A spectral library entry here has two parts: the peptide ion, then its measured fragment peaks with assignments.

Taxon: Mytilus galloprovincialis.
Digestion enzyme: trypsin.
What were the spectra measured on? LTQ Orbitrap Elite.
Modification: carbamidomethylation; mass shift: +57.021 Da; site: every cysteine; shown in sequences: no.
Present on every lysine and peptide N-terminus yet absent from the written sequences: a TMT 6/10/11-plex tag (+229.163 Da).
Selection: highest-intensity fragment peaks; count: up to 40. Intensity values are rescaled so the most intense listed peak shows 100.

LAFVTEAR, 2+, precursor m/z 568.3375
110.071 [8];
116.071 [7];
120.081 [17] imm F;
158.092 [16] y1-NH3;
175.119 [52] y1;
188.160 [9];
219.113 [10];
229.129 [16] y2-NH3;
230.170 [83] cleaved tag;
246.156 [56] y2;
251.247 [92];
253.241 [81];
255.248 [7];
257.255 [82];
259.274 [100];
315.260 [14] a1;
343.253 [16] b1;
414.291 [35] b2;
475.310 [7];
533.363 [11] a3;
561.360 [53] b3;
575.315 [7] y5;
660.427 [35] b4;
722.382 [11] y6;
743.469 [19] b5-H2O;
761.478 [17] b5;
793.419 [53] y7;
794.898 [7];
795.117 [6];
805.503 [9];
889.505 [7];
890.518 [24] b6;
906.501 [21];
912.190 [7];
970.944 [7];
977.537 [29];
978.539 [100];
980.544 [66];
989.761 [10];
1073.646 [8]
Match confidence: 0.99

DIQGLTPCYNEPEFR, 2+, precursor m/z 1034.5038
166.264 [18];
230.171 [21] cleaved tag;
251.248 [50];
255.262 [76];
259.275 [100];
322.188 [46] y2;
332.164 [18];
345.198 [96] b1;
345.240 [18];
430.289 [30] a2;
458.282 [34] b2;
548.283 [62] y4;
586.340 [43] b3;
643.362 [34] b4;
716.600 [19];
726.708 [18];
728.451 [27] a5;
756.445 [43] b5;
763.067 [20];
791.376 [24] y6;
857.491 [35] b6;
931.323 [20];
934.545 [18];
968.609 [19];
1080.769 [19];
1211.520 [79] y9;
1311.546 [21];
1416.913 [24];
1425.647 [23] y11;
1482.667 [26] y12;
1504.705 [24];
1610.716 [41] y13;
1620.684 [25];
1721.734 [24];
1723.799 [85] y14;
1893.831 [26];
1909.851 [48];
1922.671 [36];
1928.283 [24];
1932.432 [21]
Match confidence: 0.99

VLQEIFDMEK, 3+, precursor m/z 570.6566
101.352 [29];
105.184 [28];
110.462 [30];
114.593 [30];
120.081 [36] imm F;
150.796 [30];
203.849 [27];
205.883 [29];
212.922 [33];
244.289 [30];
252.779 [32];
263.576 [32];
277.375 [28];
288.320 [27];
329.239 [54] b1;
332.631 [31];
342.753 [31];
344.969 [31];
374.753 [33];
429.523 [35];
476.716 [35];
486.450 [33];
505.317 [37] y2;
672.056 [56];
692.511 [46];
699.424 [79] b4;
812.507 [48] b5;
813.490 [38];
957.933 [37];
1014.505 [51];
1030.595 [47];
1036.219 [47];
1074.601 [100] b7;
1081.493 [48];
1233.282 [53];
1248.333 [52];
1315.386 [49];
1429.771 [54];
1494.623 [68];
1500.996 [73]
Match confidence: 0.98